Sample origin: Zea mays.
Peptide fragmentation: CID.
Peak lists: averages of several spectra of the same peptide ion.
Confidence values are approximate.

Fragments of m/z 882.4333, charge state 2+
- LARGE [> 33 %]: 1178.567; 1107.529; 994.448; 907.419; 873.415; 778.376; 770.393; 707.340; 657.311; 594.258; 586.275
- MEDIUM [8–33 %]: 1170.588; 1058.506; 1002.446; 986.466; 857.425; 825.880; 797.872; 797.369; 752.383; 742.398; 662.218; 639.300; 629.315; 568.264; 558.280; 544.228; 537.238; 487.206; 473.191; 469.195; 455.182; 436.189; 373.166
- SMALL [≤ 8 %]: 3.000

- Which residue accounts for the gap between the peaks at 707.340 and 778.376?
  Observed difference: 71.036. Matching residue: alanine (A). Residue mass: 71.037.

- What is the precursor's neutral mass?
  That works out to 1762.852 Da: (m/z − 1.00728) × 2.

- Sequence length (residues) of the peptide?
  18 residues.

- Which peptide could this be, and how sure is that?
  IGSDGGVALSEALGTC(cam)TR (prob. 99%)

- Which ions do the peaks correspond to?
  436.189	y3 +C(cam)TR
537.238	y4 +T
594.258	y5 +G
707.340	y6 +L
778.376	y7 +A
907.419	y8 +E
994.448	y9 +S
1107.529	y10 +L
1178.567	y11 +A
797.369	y16++
825.880	y17++ +G
373.166	b4
487.206	b6 +GG
586.275	b7 +V
657.311	b8 +A
770.393	b9 +L
857.425	b10 +S
986.466	b11 +E
1170.588	b13 +AL
469.195	b6-H2O
568.264	b7-H2O
639.300	b8-H2O
752.383	b9-H2O
558.280	a7
629.315	a8
742.398	a9
873.415	p-H2O++
797.872	y16++ 13C